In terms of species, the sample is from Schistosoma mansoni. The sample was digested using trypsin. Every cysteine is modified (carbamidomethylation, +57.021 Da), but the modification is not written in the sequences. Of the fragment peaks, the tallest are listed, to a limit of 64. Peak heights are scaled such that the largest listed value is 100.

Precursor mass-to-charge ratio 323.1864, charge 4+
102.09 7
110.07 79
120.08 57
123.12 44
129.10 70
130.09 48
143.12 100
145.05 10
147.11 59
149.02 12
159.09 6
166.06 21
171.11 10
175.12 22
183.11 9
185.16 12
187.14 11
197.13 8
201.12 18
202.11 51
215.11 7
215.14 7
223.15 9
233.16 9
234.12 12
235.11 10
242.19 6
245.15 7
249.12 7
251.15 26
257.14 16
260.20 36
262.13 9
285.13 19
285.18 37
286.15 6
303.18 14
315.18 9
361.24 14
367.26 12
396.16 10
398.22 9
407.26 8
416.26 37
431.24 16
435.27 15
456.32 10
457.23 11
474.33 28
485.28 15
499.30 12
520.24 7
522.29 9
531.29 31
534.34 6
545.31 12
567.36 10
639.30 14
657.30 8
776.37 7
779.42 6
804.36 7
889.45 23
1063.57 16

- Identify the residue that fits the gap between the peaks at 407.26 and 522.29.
  The distance between the peaks is 115.03, which fits the residue mass of aspartate (D), 115.03.

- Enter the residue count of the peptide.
  The peptide has 10 residues.

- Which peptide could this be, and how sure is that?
  IIHFEKDFLK
Match confidence: near certain, 99%

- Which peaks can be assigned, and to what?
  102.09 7 unknown
110.07 79 imm(H)
120.08 57 imm(F)
123.12 44 unknown
129.10 70 y1-H2O
130.09 48 y1-NH3
143.12 100 unknown
145.05 10 unknown
147.11 59 y1
149.02 12 unknown
159.09 6 unknown
166.06 21 unknown
171.11 10 unknown
175.12 22 unknown
183.11 9 unknown
185.16 12 unknown
187.14 11 unknown
197.13 8 unknown
201.12 18 unknown
202.11 51 unknown
215.11 7 unknown
215.14 7 unknown
223.15 9 unknown
233.16 9 unknown
234.12 12 unknown
235.11 10 unknown
242.19 6 y2-H2O
245.15 7 unknown
249.12 7 unknown
251.15 26 unknown
257.14 16 unknown
260.20 36 y2
262.13 9 unknown
285.13 19 unknown
285.18 37 unknown
286.15 6 unknown
303.18 14 unknown
315.18 9 unknown
361.24 14 unknown
367.26 12 unknown
396.16 10 unknown
398.22 9 internal-IHF
407.26 8 y3
416.26 37 unknown
431.24 16 unknown
435.27 15 unknown
456.32 10 unknown
457.23 11 unknown
474.33 28 unknown
485.28 15 unknown
499.30 12 unknown
520.24 7 internal-FEKD
522.29 9 y4
531.29 31 unknown
534.34 6 unknown
545.31 12 unknown
567.36 10 unknown
639.30 14 unknown
657.30 8 unknown
776.37 7 unknown
779.42 6 y6
804.36 7 unknown
889.45 23 unknown
1063.57 16 unknown

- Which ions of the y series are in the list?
  y1, y2, y3, y4 and y6.